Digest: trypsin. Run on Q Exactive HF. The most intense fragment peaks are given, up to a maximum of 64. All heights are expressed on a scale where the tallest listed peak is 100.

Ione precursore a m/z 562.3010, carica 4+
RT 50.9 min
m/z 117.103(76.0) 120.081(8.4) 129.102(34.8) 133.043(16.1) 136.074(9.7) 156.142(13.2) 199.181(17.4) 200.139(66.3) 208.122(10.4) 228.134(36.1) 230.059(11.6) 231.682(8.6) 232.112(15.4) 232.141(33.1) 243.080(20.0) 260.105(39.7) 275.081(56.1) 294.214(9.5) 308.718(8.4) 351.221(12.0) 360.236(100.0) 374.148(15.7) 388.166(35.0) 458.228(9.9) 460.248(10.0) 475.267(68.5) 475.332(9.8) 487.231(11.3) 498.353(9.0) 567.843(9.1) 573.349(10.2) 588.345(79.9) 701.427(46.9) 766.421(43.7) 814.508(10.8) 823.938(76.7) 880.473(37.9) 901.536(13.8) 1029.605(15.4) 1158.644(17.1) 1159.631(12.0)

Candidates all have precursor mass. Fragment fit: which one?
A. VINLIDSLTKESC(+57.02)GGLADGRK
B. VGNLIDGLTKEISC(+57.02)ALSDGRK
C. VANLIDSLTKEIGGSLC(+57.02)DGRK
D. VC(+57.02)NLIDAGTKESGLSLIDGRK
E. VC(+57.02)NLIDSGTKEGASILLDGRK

E. Matched b and y ions stand at 2 for A, 2 for B, 2 for C, 12 for D and 15 for E.

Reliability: secure, 99%
Annotation: y(3)+ = 360.236, y(4)+ = 475.267, y(5)+ = 588.345, y(6)+ = 701.427, y(6)++ = 351.221, y(7)+ = 814.508, y(8)+ = 901.536, y(10)+ = 1029.605, y(11)+ = 1158.644, y(15)++ = 766.421, y(16)++ = 823.938, y(17)++ = 880.473, b(2)+ = 260.105, b(3)+ = 374.148, b(4)+ = 487.231, y(1)-H2O+ = 129.102, y(4)-NH3+ = 458.228, a(2)+ = 232.112, int NL-CO = 200.139, int NL = 228.134, int C(+57.02)N = 275.081, int C(+57.02)NL = 388.166, immonium C(cam) = 133.043